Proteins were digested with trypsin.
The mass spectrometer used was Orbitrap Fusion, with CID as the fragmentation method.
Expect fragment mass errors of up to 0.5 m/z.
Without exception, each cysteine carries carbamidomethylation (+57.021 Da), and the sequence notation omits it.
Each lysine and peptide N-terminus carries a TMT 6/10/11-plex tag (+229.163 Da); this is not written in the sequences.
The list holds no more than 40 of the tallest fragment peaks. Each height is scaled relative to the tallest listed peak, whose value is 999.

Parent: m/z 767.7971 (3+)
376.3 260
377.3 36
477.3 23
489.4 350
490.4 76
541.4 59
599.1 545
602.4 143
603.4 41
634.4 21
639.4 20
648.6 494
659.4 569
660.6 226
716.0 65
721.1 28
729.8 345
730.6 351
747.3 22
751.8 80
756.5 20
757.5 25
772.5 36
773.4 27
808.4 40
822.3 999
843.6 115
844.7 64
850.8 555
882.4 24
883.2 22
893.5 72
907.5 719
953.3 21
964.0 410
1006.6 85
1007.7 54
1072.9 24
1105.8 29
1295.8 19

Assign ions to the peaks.
y1 = 376.3 | y1 iso1 = 377.3 | b8++ = 477.3 | y2 = 489.4 | y2 iso1 = 490.4 | b9++ = 541.4 | b10++ = 599.1 | y3 = 602.4 | y3 iso1 = 603.4 | b11-H2O++ = 639.4 | b11++ = 648.6 | y4 = 659.4 | y4 iso1 = 660.6 | b12-H2O++ = 721.1 | b12++ = 729.8 | y12-NH3++ = 751.8 | y5 = 772.5 | b14++ = 822.3 | y6 = 843.6 | y6 iso1 = 844.7 | b15++ = 850.8 | b7 = 882.4 | b16++ = 907.5 | b17++ = 964.0 | y7 = 1006.6 | y7 iso1 = 1007.7 | y8 = 1105.8 | b11 = 1295.8

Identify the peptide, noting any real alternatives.
RPSAAAVAQDVYALGLIK
Confidence in the match: firm

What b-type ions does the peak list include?
b7, b8, b9, b10, b11, b12, b14, b15, b16 and b17.

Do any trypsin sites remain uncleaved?
Zero.

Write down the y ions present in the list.
y1, y2, y3, y4, y5, y6, y7 and y8.